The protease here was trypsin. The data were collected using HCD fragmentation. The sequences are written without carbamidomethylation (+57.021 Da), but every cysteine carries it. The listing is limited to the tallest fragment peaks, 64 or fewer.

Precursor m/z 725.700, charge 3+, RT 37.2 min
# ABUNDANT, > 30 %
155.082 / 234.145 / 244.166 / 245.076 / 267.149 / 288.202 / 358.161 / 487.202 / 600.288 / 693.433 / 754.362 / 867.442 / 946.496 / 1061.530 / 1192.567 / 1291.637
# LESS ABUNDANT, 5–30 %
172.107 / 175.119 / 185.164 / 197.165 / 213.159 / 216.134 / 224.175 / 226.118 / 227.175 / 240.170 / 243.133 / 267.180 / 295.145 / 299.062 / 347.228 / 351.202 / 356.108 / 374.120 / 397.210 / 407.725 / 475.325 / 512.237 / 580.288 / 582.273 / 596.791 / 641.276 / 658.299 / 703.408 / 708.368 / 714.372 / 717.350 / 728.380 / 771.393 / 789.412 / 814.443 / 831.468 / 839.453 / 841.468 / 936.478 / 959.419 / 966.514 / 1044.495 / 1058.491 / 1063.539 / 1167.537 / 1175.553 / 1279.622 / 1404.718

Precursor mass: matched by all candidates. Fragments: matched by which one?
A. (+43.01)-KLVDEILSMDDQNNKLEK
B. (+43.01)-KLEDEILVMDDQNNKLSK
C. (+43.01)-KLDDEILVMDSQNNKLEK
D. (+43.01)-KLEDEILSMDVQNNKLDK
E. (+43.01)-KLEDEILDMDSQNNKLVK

The answer is B.

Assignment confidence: 90%
Peak identities:
172.107: b1
185.164: int LV-28
213.159: int LV
216.134: y2-18
227.175: int IL
234.145: y2
243.133: int LE
245.076: int ED
267.180: b2-18
347.228: y3
356.108: int EDE-18
358.161: int LED
374.120: int EDE
397.210: b3-17
407.725: y7-17^2
475.325: y4
487.202: int LEDE
512.237: b4-17
596.791: y10^2
641.276: b5-17
658.299: b5
703.408: y6
754.362: b6-17
771.393: b6
814.443: y7-17
831.468: y7
867.442: b7-17
946.496: y8
966.514: b8-17
1044.495: y9-17
1061.530: y9
1175.553: y10-17
1192.567: y10
1291.637: y11
1404.718: y12